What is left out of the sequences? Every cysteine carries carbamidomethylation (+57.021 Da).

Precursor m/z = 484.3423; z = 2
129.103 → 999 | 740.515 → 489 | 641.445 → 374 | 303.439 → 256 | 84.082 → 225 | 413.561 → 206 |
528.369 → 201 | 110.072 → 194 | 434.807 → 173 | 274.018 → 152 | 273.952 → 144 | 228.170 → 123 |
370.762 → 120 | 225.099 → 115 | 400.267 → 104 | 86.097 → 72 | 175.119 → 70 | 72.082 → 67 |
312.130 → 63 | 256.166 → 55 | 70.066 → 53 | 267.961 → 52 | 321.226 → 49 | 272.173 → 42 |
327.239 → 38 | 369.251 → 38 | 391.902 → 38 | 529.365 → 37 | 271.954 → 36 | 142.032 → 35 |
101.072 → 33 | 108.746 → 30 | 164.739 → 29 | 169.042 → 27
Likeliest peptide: VKVLKKPR
Assignment confidence: 99%
Modified residues: none
Molecular formula: C45H86N14O9
Calculated monoisotopic mass: 966.6702 Da
Mass error: -0.2 ppm
Share of listed intensity explained: 46%
Protein's organism: Drosophila virilis
Marked peaks:
175.119  y(1)
272.173  y(2)
400.267  y(3)
528.369  y(4)
641.445  y(5)
321.226  y(5)++
740.515  y(6)
370.762  y(6)++
434.807  y(7)++
228.170  b(2)
327.239  b(3)
70.066  P immonium
72.082  V immonium
84.082  K-NH3 immonium
86.097  L/I immonium

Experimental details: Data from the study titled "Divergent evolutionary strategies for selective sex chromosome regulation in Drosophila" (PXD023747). The sample analysed here came from Drosophila virilis. Sample details: treatment: FLAG pull-down of MSL2vir-FLAG; extract: anti-FLAG affinity purification, on-bead tryptic digest. Enzyme used for proteolysis: trypsin. The measurements used Q Exactive HF as the mass spectrometer and HCD for fragmentation.